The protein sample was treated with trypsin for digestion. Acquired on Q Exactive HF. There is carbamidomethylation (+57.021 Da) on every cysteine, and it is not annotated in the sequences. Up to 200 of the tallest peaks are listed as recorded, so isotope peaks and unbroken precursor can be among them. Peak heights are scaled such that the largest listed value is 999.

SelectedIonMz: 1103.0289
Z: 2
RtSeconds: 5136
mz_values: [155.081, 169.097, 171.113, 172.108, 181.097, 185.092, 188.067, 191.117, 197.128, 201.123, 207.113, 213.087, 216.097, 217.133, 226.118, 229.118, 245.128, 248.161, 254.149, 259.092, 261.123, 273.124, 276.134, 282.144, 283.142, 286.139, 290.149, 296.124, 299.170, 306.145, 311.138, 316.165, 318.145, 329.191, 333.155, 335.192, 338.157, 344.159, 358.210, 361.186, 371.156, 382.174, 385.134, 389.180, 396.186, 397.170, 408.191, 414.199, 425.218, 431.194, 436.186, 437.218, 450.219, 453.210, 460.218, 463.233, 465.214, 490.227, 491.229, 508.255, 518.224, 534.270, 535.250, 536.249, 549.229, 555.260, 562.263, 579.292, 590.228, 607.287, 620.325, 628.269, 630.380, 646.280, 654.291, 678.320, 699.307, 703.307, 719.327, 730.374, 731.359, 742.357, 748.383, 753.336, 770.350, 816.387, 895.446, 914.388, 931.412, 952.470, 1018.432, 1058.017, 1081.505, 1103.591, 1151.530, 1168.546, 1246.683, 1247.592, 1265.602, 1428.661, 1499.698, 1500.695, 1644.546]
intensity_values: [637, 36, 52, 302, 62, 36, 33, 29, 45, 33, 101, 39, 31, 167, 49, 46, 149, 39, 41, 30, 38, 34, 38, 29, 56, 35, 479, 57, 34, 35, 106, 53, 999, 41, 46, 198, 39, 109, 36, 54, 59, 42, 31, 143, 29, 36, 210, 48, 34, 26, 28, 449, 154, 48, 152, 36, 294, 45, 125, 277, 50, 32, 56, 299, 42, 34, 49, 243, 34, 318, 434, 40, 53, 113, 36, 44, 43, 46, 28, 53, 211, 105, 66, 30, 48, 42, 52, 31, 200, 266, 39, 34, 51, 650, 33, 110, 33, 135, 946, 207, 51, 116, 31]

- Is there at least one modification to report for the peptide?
  No, none to report.

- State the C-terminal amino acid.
  It is lysine (K).

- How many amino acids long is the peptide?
  It contains 21 residues.

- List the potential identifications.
  AVPGYFAAYPSEGFQGLDSTK
Reliability: 0.99

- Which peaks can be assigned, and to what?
  * 248.161 = y2 +TK
* 335.192 = y3 +S
* 450.219 = y4 +D
* 620.325 = y6 +GL
* 748.383 = y7 +Q
* 895.446 = y8 +F
* 952.470 = y9 +G
* 1081.505 = y10 +E
* 1168.546 = y11 +S
* 1265.602 = y12 +P
* 1428.661 = y13 +Y
* 1499.698 = y14 +A
* 171.113 = b2 +AV
* 730.374 = y7-H2O
* 731.359 = y7-NH3
* 1151.530 = y11-NH3
* 1247.592 = y12-H2O
* 254.149 = internal-VPG
* 286.139 = internal-GLD
* 290.149 = internal-FAA
* 299.170 = internal-QGL
* 306.145 = internal-AAY
* 318.145 = internal-PGY
* 333.155 = internal-GFQ
* 371.156 = internal-PSEG
* 382.174 = internal-YFA
* 414.199 = internal-QGLD
* 453.210 = internal-YFAA
* 465.214 = internal-PGYF
* 518.224 = internal-PSEGF
* 536.249 = internal-PGYFA
* 607.287 = internal-PGYFAA
* 646.280 = internal-PSEGFQ

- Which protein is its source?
  Probable phosphoglycerate mutase PMU1 (PMU1, P36069), residues 5 to 25.

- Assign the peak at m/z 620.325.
  m/z 620.325 is labelled y6, which refers to the last 6 residues (GLDSTK), charge 1+.

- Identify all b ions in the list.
  b2.